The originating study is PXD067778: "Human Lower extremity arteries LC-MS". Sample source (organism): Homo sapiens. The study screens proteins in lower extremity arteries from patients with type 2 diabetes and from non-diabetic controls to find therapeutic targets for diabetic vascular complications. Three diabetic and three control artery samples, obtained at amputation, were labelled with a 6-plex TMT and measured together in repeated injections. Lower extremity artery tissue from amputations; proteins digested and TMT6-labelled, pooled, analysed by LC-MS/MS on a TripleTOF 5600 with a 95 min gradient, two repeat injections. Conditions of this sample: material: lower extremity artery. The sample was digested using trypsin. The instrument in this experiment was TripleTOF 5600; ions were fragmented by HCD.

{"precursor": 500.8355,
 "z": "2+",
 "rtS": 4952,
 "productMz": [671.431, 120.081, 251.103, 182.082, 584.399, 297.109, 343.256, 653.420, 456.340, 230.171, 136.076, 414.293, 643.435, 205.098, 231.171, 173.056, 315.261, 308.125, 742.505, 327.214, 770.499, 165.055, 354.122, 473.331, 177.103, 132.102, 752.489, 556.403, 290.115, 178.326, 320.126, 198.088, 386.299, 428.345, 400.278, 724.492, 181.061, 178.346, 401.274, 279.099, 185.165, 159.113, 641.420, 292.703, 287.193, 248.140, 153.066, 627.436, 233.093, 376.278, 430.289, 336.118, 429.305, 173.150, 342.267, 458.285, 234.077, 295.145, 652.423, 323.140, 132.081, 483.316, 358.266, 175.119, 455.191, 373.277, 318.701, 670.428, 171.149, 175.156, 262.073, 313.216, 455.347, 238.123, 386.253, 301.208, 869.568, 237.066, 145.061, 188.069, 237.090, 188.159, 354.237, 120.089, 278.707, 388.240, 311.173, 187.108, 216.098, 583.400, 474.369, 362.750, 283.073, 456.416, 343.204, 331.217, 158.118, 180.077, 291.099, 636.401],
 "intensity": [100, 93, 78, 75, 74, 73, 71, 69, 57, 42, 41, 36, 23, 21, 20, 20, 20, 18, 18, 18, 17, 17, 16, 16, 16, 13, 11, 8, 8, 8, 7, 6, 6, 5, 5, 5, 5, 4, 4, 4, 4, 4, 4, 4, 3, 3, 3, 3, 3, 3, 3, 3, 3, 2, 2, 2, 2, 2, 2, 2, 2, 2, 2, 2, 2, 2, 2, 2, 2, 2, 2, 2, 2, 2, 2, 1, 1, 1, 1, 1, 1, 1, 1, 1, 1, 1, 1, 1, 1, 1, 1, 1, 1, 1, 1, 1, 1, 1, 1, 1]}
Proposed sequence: (+229.16)-LLQSVVI
Match confidence: 0.99
Molecular formula: C44[13C]4H86N9[15N]O12; Precursor mass error: +3.3 ppm; Share of listed intensity explained: 43%; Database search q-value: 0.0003; Source protein: Prolargin (PRELP, P51888); Position in protein: 376-382; Organism: Homo sapiens; Neutral mass: 999.656 Da
Annotation: 132.102 y1, 230.171 cleaved tag, 231.171 y2, 315.261 a1, 343.256 b1, 428.345 a2, 456.340 b2, 556.403 a3, 584.399 b3, 643.435 a4, 653.420 b4-H2O, 671.431 b4, 742.505 a5, 752.489 b5-H2O, 770.499 b5, 869.568 b6